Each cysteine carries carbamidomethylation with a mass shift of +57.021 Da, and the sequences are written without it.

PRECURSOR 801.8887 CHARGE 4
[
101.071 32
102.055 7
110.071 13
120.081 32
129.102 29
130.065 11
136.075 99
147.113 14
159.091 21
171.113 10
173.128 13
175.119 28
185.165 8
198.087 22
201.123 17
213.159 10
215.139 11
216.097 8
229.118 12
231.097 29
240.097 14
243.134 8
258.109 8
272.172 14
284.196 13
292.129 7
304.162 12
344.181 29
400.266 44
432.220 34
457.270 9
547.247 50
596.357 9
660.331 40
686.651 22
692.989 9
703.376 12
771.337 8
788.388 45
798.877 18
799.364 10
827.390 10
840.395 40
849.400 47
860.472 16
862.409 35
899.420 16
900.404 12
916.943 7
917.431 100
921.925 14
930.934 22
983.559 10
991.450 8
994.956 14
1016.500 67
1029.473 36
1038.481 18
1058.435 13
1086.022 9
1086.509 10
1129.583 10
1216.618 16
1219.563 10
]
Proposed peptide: TEIIKVDQSHSEDNTYQSLVEQLDQER
Probability correct: 0.99
Modifications: none | Monoisotopic mass: 3203.5218 Da | Backbone bonds with an ion: 16 of 26 | Taxon: Homo sapiens | Precursor neutral mass: 3203.526 Da
Peak annotations:
ion	m/z
y1	175.119
y2	304.162
y3	432.220
y4	547.247
y5	660.331
y6	788.388
y7	917.431
y8	1016.500
y9	1129.583
y10	1216.618
b2	231.097
b3	344.181
b4	457.270
b14++	798.877
b15++	849.400
b16++	930.934
b17++	994.956
b18++	1038.481
y7-H2O	899.420
y7-NH3	900.404
b15-H2O++	840.395
b16-H2O++	921.925
b18-H2O++	1029.473
b19-H2O++	1086.022
b19-NH3++	1086.509
int(SL-CO)	173.128
int(LV-CO)	185.165
int(QS-H2O)	198.087
int(SL)	201.123
int(LV)	213.159
int(EI-CO)	215.139
int(QS)	216.097
int(VE)	229.118
int(EQ-H2O)	240.097
int(EI)	243.134
int(EQ)	258.109
int(YQ)	292.129
imm Q	101.071
imm E	102.055
imm H	110.071
imm Y	136.075

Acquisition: The sample was sourced from Homo sapiens. The sample: material: ejaculated spermatozoa. The sample was digested using trypsin. The experiment used HCD for fragmentation.